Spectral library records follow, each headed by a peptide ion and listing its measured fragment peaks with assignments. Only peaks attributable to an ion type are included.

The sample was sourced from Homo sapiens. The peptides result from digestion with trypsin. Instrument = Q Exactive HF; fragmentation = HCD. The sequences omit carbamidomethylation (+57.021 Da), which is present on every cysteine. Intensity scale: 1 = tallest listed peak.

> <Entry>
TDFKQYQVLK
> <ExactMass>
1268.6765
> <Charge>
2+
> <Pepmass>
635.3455
MZ  Relative intensity  assignment
101.071  0.165  immonium Q
120.081  0.485  immonium F
129.102  1.000  y1-H2O
130.086  0.246  y1-NH3
136.076  0.230  immonium Y
147.113  0.422  y1
189.086  0.068  a2
200.139  0.050  internal-QV-CO
217.082  0.204  b2
228.135  0.039  internal-QV
242.186  0.054  y2-H2O
260.197  0.207  y2
276.171  0.123  internal-FK
292.129  0.088  internal-QY
359.265  0.077  y3
364.152  0.038  b3
391.196  0.047  internal-DFK
420.188  0.075  internal-QYQ
453.773  0.068  y7++
456.215  0.042  b7++
487.320  0.039  y4
527.306  0.147  y8++
602.293  0.044  b5-H2O
620.303  0.056  b5
626.335  0.041  parent-H2O++
650.388  0.154  y5
761.425  0.071  y6-NH3
778.445  0.245  y6
783.361  0.041  b6
906.543  0.101  y7
911.414  0.068  b7
1010.492  0.050  b8
1053.595  0.053  y8
Est. probability: 0.99